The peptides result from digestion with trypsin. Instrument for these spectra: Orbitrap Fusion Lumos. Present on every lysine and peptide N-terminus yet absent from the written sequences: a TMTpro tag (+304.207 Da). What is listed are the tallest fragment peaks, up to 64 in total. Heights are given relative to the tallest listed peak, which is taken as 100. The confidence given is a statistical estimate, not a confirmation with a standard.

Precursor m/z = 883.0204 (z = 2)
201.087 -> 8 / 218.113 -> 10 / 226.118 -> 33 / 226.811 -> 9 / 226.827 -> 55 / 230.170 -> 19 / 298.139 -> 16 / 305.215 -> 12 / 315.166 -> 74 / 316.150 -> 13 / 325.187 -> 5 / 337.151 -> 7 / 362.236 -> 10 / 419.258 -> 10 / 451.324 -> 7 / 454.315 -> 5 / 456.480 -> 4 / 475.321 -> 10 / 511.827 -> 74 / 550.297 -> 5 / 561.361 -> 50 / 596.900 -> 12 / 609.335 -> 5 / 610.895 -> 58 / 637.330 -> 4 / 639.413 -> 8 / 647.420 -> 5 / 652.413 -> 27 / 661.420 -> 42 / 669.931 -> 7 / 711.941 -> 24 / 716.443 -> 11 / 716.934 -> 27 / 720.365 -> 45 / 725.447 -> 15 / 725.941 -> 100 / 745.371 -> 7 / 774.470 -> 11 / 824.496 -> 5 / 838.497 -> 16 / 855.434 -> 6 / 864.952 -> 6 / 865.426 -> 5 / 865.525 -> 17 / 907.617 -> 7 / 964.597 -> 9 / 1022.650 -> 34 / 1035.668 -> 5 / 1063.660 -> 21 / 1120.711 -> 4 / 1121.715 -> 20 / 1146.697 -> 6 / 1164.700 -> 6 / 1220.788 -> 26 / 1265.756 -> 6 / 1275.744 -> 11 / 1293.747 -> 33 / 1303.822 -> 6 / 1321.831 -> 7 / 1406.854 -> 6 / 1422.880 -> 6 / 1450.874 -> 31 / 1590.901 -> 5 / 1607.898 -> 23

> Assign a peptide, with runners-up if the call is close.
GIKDVVTQ(+0.98)PQA, very high, 99%

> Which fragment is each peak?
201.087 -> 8 y2-NH3 / 218.113 -> 10 y2 / 226.118 -> 33 int PQ / 226.811 -> 9 n/a / 226.827 -> 55 n/a / 230.170 -> 19 n/a / 298.139 -> 16 y3-NH3 / 305.215 -> 12 cleaved tag / 315.166 -> 74 y3 / 316.150 -> 13 n/a / 325.187 -> 5 n/a / 337.151 -> 7 n/a / 362.236 -> 10 b1 / 419.258 -> 10 n/a / 451.324 -> 7 n/a / 454.315 -> 5 n/a / 456.480 -> 4 n/a / 475.321 -> 10 b2 / 511.827 -> 74 n/a / 550.297 -> 5 n/a / 561.361 -> 50 b5++ / 596.900 -> 12 n/a / 609.335 -> 5 n/a / 610.895 -> 58 b6++ / 637.330 -> 4 n/a / 639.413 -> 8 n/a / 647.420 -> 5 n/a / 652.413 -> 27 b7-H2O++ / 661.420 -> 42 b7++ / 669.931 -> 7 n/a / 711.941 -> 24 n/a / 716.443 -> 11 n/a / 716.934 -> 27 b8-H2O++ / 720.365 -> 45 n/a / 725.447 -> 15 n/a / 725.941 -> 100 b8++ / 745.371 -> 7 n/a / 774.470 -> 11 b9++ / 824.496 -> 5 n/a / 838.497 -> 16 b10++ / 855.434 -> 6 n/a / 864.952 -> 6 n/a / 865.426 -> 5 n/a / 865.525 -> 17 n/a / 907.617 -> 7 b3 / 964.597 -> 9 n/a / 1022.650 -> 34 b4 / 1035.668 -> 5 n/a / 1063.660 -> 21 n/a / 1120.711 -> 4 n/a / 1121.715 -> 20 b5 / 1146.697 -> 6 n/a / 1164.700 -> 6 n/a / 1220.788 -> 26 b6 / 1265.756 -> 6 n/a / 1275.744 -> 11 n/a / 1293.747 -> 33 n/a / 1303.822 -> 6 b7-H2O / 1321.831 -> 7 b7 / 1406.854 -> 6 n/a / 1422.880 -> 6 a8 / 1450.874 -> 31 b8 / 1590.901 -> 5 n/a / 1607.898 -> 23 n/a